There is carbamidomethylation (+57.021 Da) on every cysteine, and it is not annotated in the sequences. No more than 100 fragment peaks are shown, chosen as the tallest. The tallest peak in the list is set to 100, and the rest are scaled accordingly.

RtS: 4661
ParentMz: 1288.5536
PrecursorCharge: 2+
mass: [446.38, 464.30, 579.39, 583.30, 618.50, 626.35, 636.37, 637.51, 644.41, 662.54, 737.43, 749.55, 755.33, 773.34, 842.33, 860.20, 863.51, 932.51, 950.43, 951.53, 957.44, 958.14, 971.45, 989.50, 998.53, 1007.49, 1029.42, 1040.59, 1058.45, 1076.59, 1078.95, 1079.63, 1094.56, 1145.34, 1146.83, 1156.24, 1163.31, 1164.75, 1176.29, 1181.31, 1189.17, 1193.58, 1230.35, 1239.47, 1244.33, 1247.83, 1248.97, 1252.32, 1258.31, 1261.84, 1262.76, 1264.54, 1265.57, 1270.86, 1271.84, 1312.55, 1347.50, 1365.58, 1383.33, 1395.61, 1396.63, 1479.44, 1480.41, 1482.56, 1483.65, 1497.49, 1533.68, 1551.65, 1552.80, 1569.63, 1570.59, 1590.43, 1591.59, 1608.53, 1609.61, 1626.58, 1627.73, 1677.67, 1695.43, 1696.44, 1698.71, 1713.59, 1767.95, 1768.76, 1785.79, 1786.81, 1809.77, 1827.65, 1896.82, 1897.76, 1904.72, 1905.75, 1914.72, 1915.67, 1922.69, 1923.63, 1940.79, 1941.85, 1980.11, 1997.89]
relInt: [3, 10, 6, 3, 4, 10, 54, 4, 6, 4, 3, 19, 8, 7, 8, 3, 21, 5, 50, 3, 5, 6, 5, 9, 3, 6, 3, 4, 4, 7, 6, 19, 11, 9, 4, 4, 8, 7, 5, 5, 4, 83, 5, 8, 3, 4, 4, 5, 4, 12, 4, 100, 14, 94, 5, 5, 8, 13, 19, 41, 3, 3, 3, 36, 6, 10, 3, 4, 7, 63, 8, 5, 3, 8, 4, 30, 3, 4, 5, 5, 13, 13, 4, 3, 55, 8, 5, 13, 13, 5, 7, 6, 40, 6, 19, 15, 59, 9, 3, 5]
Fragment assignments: 1264.54 -> y(12), 1193.58 -> y(11), 1569.63 -> y(15), 1940.79 -> b(18), 1785.79 -> y(17), 636.37 -> y(6), 950.43 -> y(9), 1395.61 -> y(13), 1914.72 -> y(18), 1482.56 -> y(14), 1626.58 -> b(15), 863.51 -> y(8), 1922.69 -> b(18)-H2O, 1079.63 -> y(10), 749.55 -> y(7), 1383.33 -> b(13), 1923.63 -> b(18)-H2O iso1, 1265.57 -> y(12) iso1, 1713.59 -> b(16), 1896.82 -> y(18)-H2O, 1698.71 -> y(16), 1827.65 -> b(17), 1365.58 -> b(13)-H2O, 1094.56 -> b(10), 1497.49 -> b(14), 464.30 -> y(4), 1941.85 -> b(18) iso1, 989.50 -> b(9)-H2O, 1570.59 -> y(15) iso1, 1163.31 -> b(11)-H2O, 1608.53 -> b(15)-H2O, 1786.81 -> y(17) iso1, 773.34 -> b(7)-H2O, 1076.59 -> b(10)-H2O, 579.39 -> y(5), 1915.67 -> y(18) iso1, 1007.49 -> b(9), 1483.65 -> y(14) iso1, 644.41 -> b(6)-H2O, 1181.31 -> b(11), 1997.89 -> b(19), 1809.77 -> b(17)-H2O, 1312.55 -> b(12), 932.51 -> y(9)-H2O, 637.51 -> y(6) iso1, 1551.65 -> y(15)-H2O, 1627.73 -> b(15) iso1, 1396.63 -> y(13) iso1, 951.53 -> y(9) iso1
Proposed sequence: SCLSTIESESSMANESNIGDESTK (confident)
Mods: only the fixed ones; Precursor mass error: +1.0 ppm; Share of listed intensity explained: 74%; Bond coverage: 15 of 23; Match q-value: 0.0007

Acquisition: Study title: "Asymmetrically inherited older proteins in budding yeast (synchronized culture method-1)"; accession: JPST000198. Species of origin: Saccharomyces cerevisiae. For digestion, trypsin was used. The mass spectrometer used for acquisition was LTQ Orbitrap. Fragment m/z values are accurate only to about 0.5.